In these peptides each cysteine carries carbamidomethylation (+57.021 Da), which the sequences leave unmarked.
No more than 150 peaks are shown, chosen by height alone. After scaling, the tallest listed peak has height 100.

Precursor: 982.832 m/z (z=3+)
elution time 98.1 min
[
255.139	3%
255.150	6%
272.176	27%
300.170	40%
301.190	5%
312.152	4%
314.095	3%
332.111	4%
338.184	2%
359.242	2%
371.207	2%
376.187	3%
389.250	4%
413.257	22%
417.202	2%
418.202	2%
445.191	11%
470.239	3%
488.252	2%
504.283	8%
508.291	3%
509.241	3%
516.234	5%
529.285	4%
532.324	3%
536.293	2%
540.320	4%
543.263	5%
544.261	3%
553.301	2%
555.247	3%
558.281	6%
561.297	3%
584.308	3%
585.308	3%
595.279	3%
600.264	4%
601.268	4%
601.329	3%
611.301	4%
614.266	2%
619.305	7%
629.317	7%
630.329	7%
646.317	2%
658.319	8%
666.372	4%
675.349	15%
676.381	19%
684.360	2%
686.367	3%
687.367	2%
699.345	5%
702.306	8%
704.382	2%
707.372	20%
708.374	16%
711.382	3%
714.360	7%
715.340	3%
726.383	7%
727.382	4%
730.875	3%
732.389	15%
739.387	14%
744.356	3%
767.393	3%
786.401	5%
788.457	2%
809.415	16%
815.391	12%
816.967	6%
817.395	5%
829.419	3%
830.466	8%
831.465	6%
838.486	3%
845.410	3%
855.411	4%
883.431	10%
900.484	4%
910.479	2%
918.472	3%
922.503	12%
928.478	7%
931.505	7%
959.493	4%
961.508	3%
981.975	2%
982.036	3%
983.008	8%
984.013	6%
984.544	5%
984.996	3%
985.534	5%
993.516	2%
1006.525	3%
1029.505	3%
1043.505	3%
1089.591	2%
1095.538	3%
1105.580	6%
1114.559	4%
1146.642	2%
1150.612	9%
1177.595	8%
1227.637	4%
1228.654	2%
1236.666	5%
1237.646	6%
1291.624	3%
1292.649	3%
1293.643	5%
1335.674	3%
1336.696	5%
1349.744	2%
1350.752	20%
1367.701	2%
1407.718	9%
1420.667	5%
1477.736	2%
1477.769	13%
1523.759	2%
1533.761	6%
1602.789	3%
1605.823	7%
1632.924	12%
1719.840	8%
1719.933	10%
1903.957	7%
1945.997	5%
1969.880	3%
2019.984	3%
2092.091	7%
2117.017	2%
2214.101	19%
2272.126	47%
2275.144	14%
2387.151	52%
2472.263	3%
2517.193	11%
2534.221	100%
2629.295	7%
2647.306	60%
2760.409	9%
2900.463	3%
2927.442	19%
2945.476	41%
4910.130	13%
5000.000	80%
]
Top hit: WLIFDGPVDAIWIENMNTVLDDNKK (confidence 0.50) / WLLFDGPVDAIWIENMNTVLDDNKK (confidence 0.50)
Observed mass: 2945.474 Da
Peaks accounted for (first sequence): 389.250 (y3 +NKK), 504.283 (y4 +D), 619.305 (y5 +D), 732.389 (y6 +L), 1177.595 (y10), 1291.624 (y11 +N), 646.317 (y11++), 1420.667 (y12 +E), 1533.761 (y13 +I), 767.393 (y13++), 1719.840 (y14 +W), 1903.957 (y16 +AI), 2272.126 (y20), 2387.151 (y21 +D), 2534.221 (y22 +F), 845.410 (y22+++), 2647.306 (y23 +I), 2760.409 (y24 +L), 300.170 (b2 +WL), 413.257 (b3 +I), 675.349 (b5 +FD), 829.419 (b7 +GP), 1043.505 (b9 +VD), 1114.559 (b10 +A), 1227.637 (b11 +I), 1029.505 (y9-NH3), 2517.193 (y22-NH3), 2629.295 (y23-H2O), 714.360 (b6-H2O), 910.479 (b8-H2O), 272.176 (a2), 371.207 (internal AIW), 376.187 (internal IFD)
Probable second peptide in the scan: DTDIIAWDLITEAGLYR (2+), giving 332.111 (b3), 338.184 (y2), 445.191 (b4), 508.291 (y4), 558.281 (b5), 629.317 (b6), 809.415 (y7), 815.391 (b7), 922.503 (y8), 1150.612 (y10), 1336.696 (y11), 1407.718 (y12)

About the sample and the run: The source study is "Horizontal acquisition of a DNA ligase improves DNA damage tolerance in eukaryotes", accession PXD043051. The sample originates from Adineta vaga. Experimental condition: material: whole animal soluble protein extract. The digest was prepared with trypsin. Tandem mass spectra were obtained on timsTOF Pro.